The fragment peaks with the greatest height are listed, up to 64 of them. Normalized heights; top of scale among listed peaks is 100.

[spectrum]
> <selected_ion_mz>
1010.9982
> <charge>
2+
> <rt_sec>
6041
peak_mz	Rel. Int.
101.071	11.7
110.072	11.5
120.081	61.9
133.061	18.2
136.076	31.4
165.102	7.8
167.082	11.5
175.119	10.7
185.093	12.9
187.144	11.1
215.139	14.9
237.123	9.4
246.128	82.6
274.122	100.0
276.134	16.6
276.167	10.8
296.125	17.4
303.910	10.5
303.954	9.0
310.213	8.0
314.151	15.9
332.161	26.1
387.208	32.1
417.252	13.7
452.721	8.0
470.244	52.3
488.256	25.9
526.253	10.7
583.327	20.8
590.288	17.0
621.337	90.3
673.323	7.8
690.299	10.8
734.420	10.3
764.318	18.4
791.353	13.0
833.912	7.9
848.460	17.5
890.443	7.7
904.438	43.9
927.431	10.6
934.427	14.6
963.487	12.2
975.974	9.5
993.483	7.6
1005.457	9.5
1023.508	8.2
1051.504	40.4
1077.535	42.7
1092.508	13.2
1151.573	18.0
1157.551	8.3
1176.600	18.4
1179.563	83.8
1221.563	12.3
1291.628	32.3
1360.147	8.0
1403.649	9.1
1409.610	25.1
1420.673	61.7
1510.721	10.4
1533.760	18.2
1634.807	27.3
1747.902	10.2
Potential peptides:
1. C(cam)IITIEDVNDNLPTFTR 90%
Formula: C87H141N23O30S; Theoretical neutral mass: 2019.9935 Da; Precursor error: -5.8 ppm; Matched intensity: 54%; Cleavages seen: 13 of 16; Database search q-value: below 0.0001; From protein: Desmocollin-2 (Dsc2, P55292)
Peak labels: immonium F = 120.081; y_1 = 175.119; internal IT-28 = 187.144; internal IT = 215.139; a_2 = 246.128; b_2 = 274.122; y_2 = 276.167; b_3 = 387.208; b_4-18 = 470.244; b_4 = 488.256; b_5-18 = 583.327; y_5 = 621.337; y_6 = 734.420; y_7 = 848.460; y_8 = 963.487; y_9 = 1077.535; y_10 = 1176.600; y_11 = 1291.628; y_12-17 = 1403.649; y_12 = 1420.673; y_13 = 1533.760; y_14 = 1634.807; y_15 = 1747.902

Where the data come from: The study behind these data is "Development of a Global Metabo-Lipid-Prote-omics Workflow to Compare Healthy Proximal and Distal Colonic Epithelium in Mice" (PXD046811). The sample comes from Mus musculus. Digestion: trypsin. Instrument used: Q Exactive HF-X. Fragmentation used: HCD.